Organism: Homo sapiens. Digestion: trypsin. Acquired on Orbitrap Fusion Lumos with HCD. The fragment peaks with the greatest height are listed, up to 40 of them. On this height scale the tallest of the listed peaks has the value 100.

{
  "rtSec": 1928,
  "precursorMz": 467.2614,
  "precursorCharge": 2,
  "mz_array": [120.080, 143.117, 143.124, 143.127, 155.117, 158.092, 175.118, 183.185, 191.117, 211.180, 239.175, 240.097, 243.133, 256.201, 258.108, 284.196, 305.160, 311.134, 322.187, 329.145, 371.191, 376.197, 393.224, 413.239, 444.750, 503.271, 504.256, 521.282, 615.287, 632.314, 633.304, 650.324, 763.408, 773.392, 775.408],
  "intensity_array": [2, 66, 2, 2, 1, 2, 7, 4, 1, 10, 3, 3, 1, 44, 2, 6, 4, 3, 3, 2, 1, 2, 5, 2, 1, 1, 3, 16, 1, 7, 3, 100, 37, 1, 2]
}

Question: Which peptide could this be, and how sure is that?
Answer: [Carbamidomethyl]-LIEQAFR (90%)

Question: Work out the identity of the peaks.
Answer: Imm-F at 120.080, a(1) at 143.117, y(1)-NH3 at 158.092, y(1) at 175.118, internal EQ-H2O at 240.097, internal IE at 243.133, a(2) at 256.201, internal EQ at 258.108, b(2) at 284.196, y(2)-NH3 at 305.160, internal EQA-H2O at 311.134, y(2) at 322.187, internal EQA at 329.145, internal IEQ at 371.191, y(3)-NH3 at 376.197, y(3) at 393.224, b(3) at 413.239, y(4)-H2O at 503.271, y(4)-NH3 at 504.256, y(4) at 521.282, y(5)-H2O at 632.314, y(5)-NH3 at 633.304, y(5) at 650.324, y(6) at 763.408

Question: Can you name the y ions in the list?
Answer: y1, y2, y3, y4, y5 and y6.

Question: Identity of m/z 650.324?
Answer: Peak m/z 650.324 -> y(5): the last 5 residues (EQAFR), charge 1+.